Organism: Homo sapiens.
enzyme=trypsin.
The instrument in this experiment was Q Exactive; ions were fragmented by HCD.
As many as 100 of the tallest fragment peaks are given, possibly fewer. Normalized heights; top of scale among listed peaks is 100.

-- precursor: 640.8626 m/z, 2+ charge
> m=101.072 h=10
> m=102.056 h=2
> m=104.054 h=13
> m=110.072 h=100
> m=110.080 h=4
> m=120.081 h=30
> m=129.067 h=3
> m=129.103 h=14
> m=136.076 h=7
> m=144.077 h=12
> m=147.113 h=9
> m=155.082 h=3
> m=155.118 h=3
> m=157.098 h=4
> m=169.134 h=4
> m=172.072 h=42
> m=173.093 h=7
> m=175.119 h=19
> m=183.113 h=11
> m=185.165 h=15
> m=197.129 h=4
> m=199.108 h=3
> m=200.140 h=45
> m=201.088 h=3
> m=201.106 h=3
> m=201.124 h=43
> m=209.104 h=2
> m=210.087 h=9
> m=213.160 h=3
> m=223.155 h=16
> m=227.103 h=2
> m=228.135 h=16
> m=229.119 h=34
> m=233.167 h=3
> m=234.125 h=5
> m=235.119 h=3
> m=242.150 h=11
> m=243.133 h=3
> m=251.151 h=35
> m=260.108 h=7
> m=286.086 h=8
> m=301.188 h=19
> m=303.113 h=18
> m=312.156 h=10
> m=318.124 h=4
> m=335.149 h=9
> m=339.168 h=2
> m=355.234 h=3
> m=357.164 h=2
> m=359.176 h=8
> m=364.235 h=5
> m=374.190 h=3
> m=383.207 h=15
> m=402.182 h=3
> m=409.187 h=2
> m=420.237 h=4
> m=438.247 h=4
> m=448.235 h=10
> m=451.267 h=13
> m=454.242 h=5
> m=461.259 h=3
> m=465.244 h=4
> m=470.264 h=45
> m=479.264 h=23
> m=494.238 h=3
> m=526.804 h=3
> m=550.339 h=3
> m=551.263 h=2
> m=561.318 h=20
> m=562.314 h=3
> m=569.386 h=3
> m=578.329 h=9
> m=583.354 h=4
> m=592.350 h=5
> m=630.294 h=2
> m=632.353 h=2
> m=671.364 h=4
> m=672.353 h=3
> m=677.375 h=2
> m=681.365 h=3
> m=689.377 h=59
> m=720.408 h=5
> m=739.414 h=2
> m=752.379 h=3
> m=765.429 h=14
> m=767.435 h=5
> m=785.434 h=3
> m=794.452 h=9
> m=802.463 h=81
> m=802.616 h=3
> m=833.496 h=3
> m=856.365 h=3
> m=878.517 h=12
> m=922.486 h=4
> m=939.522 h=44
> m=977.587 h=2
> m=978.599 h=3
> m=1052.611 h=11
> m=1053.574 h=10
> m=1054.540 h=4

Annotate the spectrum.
{"imm Q": 101.07, "imm H": 110.07, "y1": 175.12, "a2": 201.12, "int(LH-CO)": 223.16, "b2": 229.12, "int(LQ)": 242.15, "int(LH)": 251.15, "y2-NH3": 318.12, "y2": 335.15, "int(LQL)": 355.23, "int(LLH)": 364.24, "y3": 448.24, "a4": 451.27, "b4-H2O": 461.26, "y7++": 470.26, "b4": 479.26, "y8++": 526.80, "y4": 561.32, "y9++": 583.35, "b5": 592.35, "prec-NH3++": 632.35, "y5-NH3": 672.35, "y5": 689.38, "b6": 720.41, "y6-NH3": 785.43, "y6": 802.46, "b7": 833.50, "y7-NH3": 922.49, "y7": 939.52, "y8": 1052.61}

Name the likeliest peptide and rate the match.
DLLHLQLIC[+57.0215]R
Estimated confidence: very strong, 99%
Not ruled out: none

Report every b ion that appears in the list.
b2, b4, b5, b6 and b7.

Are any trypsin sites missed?
No missed cleavages.

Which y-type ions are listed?
y1, y2, y3, y4, y5, y6, y7, y8 and y9.

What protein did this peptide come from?
Spectrin alpha chain, erythrocytic 1 (SPTA1, P02549), residues 791 to 800.